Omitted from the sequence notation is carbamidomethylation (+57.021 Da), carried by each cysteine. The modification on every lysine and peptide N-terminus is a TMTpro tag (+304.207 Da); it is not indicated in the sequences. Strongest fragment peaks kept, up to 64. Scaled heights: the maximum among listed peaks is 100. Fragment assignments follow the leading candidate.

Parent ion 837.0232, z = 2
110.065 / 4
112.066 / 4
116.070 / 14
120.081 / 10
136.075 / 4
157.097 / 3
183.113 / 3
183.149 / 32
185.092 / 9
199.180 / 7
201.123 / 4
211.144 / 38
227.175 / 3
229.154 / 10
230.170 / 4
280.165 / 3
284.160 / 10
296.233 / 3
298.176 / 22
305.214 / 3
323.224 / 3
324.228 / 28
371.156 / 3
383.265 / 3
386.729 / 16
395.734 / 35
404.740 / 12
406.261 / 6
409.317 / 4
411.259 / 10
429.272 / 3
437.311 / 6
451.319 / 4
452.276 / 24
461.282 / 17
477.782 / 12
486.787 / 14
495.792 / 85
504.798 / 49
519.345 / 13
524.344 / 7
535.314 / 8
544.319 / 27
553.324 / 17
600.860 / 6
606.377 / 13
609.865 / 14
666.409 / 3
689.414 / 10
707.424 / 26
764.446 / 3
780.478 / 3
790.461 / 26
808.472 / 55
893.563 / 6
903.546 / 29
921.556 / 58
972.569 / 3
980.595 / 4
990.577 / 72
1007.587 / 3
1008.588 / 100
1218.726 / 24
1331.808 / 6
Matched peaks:
y1 +P 116.07
y2 +I 229.15
b1 +T 406.26
b2 +I 519.35
b3 +S 606.38
b4 +T 707.42
b5 +T 808.47
b6 +I 921.56
b7 +S 1008.59
b9 +PL 1218.73
b10 +L 1331.81
y2-H2O 211.14
y3-H2O 324.23
y4-H2O 437.31
b4-H2O 689.41
b5-H2O 790.46
b6-H2O 903.55
b7-H2O 990.58
a5 780.48
a6 893.56
a7 980.60
SP-CO internal 157.10
IS-H2O internal 183.11
SP internal 185.09
LL-CO internal 199.18
IS internal 201.12
LL internal 227.18
ISP-H2O internal 280.17
ISP internal 298.18
ISPL internal 411.26
cleaved tag 305.21
Sequence: TISTTISPLLLIP
Probability: 99%
Modifications: only the fixed ones; Formula: C72[13C]7H138N14[15N]2O22; Theoretical neutral mass: 1672.0347 Da; Share of listed intensity explained: 58%; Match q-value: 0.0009; Source protein: Arachidonate 5-lipoxygenase-activating protein (ALOX5AP, P20292); Protein's organism: Homo sapiens

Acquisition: Taxon: Homo sapiens. Proteolysis was carried out with trypsin. Instrument and fragmentation method: Orbitrap Exploris 480, HCD.